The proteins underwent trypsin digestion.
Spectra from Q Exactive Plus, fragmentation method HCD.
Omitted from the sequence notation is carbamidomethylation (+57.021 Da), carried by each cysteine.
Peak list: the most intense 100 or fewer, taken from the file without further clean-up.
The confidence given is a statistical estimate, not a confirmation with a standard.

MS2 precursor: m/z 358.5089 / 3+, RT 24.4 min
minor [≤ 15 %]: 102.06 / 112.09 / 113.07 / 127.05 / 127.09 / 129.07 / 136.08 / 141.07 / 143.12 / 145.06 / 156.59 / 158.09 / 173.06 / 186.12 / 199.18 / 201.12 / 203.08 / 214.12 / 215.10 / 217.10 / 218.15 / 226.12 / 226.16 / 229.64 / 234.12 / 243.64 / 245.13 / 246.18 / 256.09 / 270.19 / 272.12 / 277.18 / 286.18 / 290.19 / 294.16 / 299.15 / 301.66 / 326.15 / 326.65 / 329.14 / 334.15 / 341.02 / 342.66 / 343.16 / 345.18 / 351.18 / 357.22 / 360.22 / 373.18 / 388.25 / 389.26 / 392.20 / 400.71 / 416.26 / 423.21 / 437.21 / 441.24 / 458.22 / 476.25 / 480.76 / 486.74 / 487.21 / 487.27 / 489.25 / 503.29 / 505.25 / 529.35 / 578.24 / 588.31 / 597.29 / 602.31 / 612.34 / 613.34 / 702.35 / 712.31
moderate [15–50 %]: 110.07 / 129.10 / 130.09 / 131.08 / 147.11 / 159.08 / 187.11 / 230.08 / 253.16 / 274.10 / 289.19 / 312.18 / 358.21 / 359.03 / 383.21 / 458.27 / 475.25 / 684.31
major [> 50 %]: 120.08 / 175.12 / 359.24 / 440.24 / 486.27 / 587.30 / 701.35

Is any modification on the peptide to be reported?
No modifications to list.

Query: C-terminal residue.
Arginine [R].

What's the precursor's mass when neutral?
The neutral mass is 1072.505 Da, from (m/z − 1.00728) × 3.

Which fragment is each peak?
175.12 (y1), 312.18 (y2), 156.59 (y2^2), 383.21 (y3), 440.24 (y4), 587.30 (y5), 294.16 (y5^2), 701.35 (y6), 351.18 (y6^2), 400.71 (y7^2), 486.74 (y9^2), 159.08 (b2), 274.10 (b3), 373.18 (b4), 158.09 (y1-NH3), 423.21 (y4-NH3), 342.66 (y6-NH3^2), 392.20 (y7-NH3^2), 141.07 (b2-H2O), 256.09 (b3-H2O), 131.08 (a2), 129.07 (internal-GA), 145.06 (internal-GD-CO), 173.06 (internal-GD), 186.12 (internal-VN-CO), 187.11 (internal-DV-CO), 214.12 (internal-VN), 215.10 (internal-DV), 272.12 (internal-GDV), 329.14 (internal-DVN), 110.07 (immonium H), 112.09 (immonium R-NH3), 120.08 (immonium F), 343.16 (y6-NH3^2 13C), 441.24 (y4 13C), 702.35 (y6 13C)

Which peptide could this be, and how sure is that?
TGDVNFGAHR
Conf.: high, 99%
Competing matches: none

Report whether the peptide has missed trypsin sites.
None present.

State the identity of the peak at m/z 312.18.
m/z: 312.18 | Ion: y2 | Description: the last 2 residues (HR), charge 1+